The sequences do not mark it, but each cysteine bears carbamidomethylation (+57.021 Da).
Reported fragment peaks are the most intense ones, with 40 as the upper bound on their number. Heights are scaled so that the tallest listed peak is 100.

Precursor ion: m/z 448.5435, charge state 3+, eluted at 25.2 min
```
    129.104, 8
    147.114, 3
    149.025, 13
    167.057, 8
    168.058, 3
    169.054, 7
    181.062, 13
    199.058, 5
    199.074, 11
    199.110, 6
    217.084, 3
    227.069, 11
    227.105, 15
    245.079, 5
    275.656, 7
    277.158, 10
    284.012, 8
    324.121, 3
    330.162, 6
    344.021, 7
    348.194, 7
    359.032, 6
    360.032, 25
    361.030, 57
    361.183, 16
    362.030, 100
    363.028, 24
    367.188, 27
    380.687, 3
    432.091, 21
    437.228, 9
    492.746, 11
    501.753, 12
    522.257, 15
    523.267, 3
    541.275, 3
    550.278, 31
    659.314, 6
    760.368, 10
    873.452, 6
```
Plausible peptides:
  EDPELTHSSSNK (prob. 0.99)
Molecular formula: C54H86N16O24; Intensity explained: 33%; Source protein: Ras-related protein Rab-23 (RAB23, Q9ULC3); Location: 179-190; Observed mass: 1342.609 Da
Ion assignments:
| m/z | ion |
|---|---|
| 129.104 | y1-H2O |
| 147.114 | y1 |
| 217.084 | a2 |
| 227.069 | b2-H2O |
| 245.079 | b2 |
| 324.121 | b3-H2O |
| 330.162 | y6 2+ |
| 348.194 | y3 |
| 367.188 | y10 3+ |
| 380.687 | y7 2+ |
| 437.228 | y8 2+ |
| 492.746 | y9-H2O 2+ |
| 501.753 | y9 2+ |
| 522.257 | y5 |
| 541.275 | y10-H2O 2+ |
| 550.278 | y10 2+ |
| 659.314 | y6 |
| 760.368 | y7 |
| 873.452 | y8 |

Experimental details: Sample origin: Homo sapiens. Peptide fragmentation: HCD.